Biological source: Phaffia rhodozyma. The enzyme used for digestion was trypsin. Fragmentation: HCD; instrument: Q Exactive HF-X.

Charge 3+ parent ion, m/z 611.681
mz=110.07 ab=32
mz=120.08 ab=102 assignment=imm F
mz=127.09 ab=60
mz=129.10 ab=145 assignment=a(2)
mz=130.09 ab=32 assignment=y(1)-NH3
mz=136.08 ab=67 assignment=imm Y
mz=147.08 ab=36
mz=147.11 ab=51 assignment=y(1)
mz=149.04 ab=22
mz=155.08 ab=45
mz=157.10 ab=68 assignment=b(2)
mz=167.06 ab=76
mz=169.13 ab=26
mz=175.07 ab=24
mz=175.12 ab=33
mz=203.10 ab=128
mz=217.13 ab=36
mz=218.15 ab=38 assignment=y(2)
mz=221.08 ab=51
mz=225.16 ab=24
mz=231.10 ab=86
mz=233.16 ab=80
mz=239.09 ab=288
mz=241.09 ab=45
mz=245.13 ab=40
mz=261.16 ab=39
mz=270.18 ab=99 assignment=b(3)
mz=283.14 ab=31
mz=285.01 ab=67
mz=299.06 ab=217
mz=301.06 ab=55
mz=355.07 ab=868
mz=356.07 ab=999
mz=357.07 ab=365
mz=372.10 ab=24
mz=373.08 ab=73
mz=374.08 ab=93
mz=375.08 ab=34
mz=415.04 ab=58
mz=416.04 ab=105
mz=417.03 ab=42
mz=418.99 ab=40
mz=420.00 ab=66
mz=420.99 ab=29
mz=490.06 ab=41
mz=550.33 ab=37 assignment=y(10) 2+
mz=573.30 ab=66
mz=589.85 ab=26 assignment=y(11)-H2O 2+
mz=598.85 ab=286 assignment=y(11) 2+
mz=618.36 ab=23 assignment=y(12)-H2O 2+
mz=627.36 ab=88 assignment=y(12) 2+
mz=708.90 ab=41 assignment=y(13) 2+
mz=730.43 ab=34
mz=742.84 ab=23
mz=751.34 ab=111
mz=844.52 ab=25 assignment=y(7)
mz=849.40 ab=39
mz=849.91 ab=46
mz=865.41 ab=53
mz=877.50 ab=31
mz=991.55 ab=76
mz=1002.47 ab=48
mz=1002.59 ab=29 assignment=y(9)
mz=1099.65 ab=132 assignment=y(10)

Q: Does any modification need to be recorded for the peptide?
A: Yes. What should be reported: a diglycine remnant of ubiquitin on K12.

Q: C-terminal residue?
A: K (lysine).

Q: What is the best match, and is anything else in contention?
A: GVLFYGPPGTGK[GG]TLLAK, probability 98%

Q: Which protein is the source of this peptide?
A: Aaa atpase (A0A0F7SSW6), residues 514 to 530.

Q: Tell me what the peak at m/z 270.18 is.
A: m/z 270.18 is due to b(3), that is, the first 3 residues (GVL), charge 1+.

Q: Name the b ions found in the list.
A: b2 and b3.